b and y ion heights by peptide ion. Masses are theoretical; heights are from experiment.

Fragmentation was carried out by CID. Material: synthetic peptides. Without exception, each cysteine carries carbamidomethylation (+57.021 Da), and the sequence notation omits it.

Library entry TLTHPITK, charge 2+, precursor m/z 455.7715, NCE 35
147.11 4 y1
215.14 24 b2
229.65 3 y4^2
248.16 10 y2
298.18 2 y5^2
316.19 7 b3
348.71 57 y6^2
361.24 2 y3
405.25 9 y7^2
458.30 2 y4
550.30 2 b5
595.36 22 y5
663.38 6 b6
696.40 100 y6
764.43 9 b7

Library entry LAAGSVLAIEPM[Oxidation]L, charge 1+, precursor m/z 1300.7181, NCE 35
376.19 5 y3
499.29 3 b6
505.23 3 y4
612.37 7 b7
618.32 1 y5
683.41 19 b8
689.35 6 y6
796.49 32 b9
802.44 8 y7
901.51 1 y8
925.54 100 b10
988.54 2 y9
1022.59 3 b11
1045.56 2 y10
1116.60 3 y11
1169.62 17 b12
1187.63 2 y12

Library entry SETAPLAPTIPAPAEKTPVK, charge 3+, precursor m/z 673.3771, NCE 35
217.08 3 b2
318.13 2 b3
343.23 2 y3
389.17 4 b4
519.30 3 y10^2
710.41 4 y14^2
767.39 2 b8
815.48 100 y16^2
851.00 14 y17^2
869.51 1 y8
901.52 38 y18^2
1037.60 3 y10

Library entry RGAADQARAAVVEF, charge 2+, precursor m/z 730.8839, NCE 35
285.17 1 b3
356.20 9 b4
394.20 2 y3
396.22 2 y7^2
413.72 9 b8^2
431.74 1 y8^2
449.24 3 b9^2
471.23 95 b5
484.75 12 b10^2
493.27 1 y4
495.77 3 y9^2
534.29 15 b11^2
553.29 1 y10^2
564.30 2 y5
583.82 22 b12^2
588.80 1 y11^2
599.29 7 b6
624.32 5 y12^2
635.34 7 y6
648.34 96 b13^2
670.33 6 b7
791.44 3 y7
826.43 6 b8
862.48 4 y8
990.54 100 y9
1105.56 4 y10
1176.60 2 y11
1247.64 4 y12
1304.66 10 y13

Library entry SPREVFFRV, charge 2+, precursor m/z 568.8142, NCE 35
470.24 43 b4
476.77 43 y7^2
510.27 100 b8^2
525.30 14 y8^2
667.39 43 y5
716.37 57 b6
796.44 57 y6
863.44 43 b7

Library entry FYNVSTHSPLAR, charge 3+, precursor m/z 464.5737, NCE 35
311.14 11 b2
340.70 1 y6^2
391.22 2 y7^2
425.18 7 b3
434.74 16 y8^2
456.29 3 y4
484.27 11 y9^2
524.25 3 b4
541.29 100 y10^2
543.32 3 y5
622.82 20 y11^2

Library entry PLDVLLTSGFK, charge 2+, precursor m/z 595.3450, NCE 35
211.14 12 b2
294.18 2 y2
326.17 34 b3
326.69 3 y6^2
351.20 5 y3
425.24 27 b4
438.23 13 y4
538.32 24 b5
539.28 34 y5
651.41 14 b6
652.37 55 y6
752.46 6 b7
765.45 61 y7
839.49 2 b8
864.52 23 y8
896.51 2 b9
979.55 100 y9
1043.58 4 b10
1092.63 13 y10

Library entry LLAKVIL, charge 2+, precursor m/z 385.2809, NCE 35
132.10 6 y1
213.66 1 b4^2
227.18 42 b2
245.19 1 y2
298.21 2 b3
319.73 4 b6^2
328.74 1 y6^2
472.35 3 y4
525.38 3 b5
543.39 100 y5
638.46 23 b6
656.47 7 y6